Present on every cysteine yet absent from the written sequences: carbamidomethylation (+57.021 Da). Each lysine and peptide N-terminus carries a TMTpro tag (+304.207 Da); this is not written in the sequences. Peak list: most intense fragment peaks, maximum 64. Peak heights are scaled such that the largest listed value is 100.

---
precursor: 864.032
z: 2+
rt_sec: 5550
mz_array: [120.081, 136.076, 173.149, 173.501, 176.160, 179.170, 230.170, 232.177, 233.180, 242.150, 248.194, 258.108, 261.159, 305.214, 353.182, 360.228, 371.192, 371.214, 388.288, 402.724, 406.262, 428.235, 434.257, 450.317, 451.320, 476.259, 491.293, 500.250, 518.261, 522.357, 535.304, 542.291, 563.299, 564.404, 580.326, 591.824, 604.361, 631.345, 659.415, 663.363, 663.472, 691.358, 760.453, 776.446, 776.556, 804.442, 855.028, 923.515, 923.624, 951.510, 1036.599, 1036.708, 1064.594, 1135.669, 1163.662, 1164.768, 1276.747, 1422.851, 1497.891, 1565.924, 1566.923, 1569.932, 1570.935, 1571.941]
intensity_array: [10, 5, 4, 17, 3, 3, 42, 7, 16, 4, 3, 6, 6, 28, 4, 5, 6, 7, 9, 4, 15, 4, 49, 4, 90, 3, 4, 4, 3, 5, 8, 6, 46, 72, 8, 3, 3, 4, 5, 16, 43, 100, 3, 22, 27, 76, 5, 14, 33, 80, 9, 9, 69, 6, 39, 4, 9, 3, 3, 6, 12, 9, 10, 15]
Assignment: EEQIFLVLK
Certainty: firm
Modified residues: only the fixed ones | Bonds covered: 8 of 8 | Residues whose order the peaks leave open: none
Peak assignments:
120.081 → immonium F
242.150 → int. QI
258.108 → int. EQ
261.159 → int. IF
305.214 → cleaved tag
353.182 → int. EQI-H2O
360.228 → int. FLV
371.192 → int. EQI
406.262 → a1
434.257 → b1
451.320 → y1
518.261 → int. EQIF
535.304 → a2
563.299 → b2
564.404 → y2
663.363 → a3
663.472 → y3
691.358 → b3
776.446 → a4
776.556 → y4
804.442 → b4
855.028 → parent-H2O^2+
923.515 → a5
923.624 → y5
951.510 → b5
1036.599 → a6
1036.708 → y6
1064.594 → b6
1135.669 → a7
1163.662 → b7
1164.768 → y7
1276.747 → b8

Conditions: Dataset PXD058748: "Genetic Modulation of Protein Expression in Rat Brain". The biological material was derived from Rattus norvegicus. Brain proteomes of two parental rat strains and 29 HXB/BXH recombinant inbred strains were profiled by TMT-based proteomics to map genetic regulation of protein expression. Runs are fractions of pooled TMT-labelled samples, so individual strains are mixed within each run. Sample conditions: material: whole brain. The peptides come from proteins digested with trypsin. Instrument: Orbitrap Fusion; fragmentation: HCD.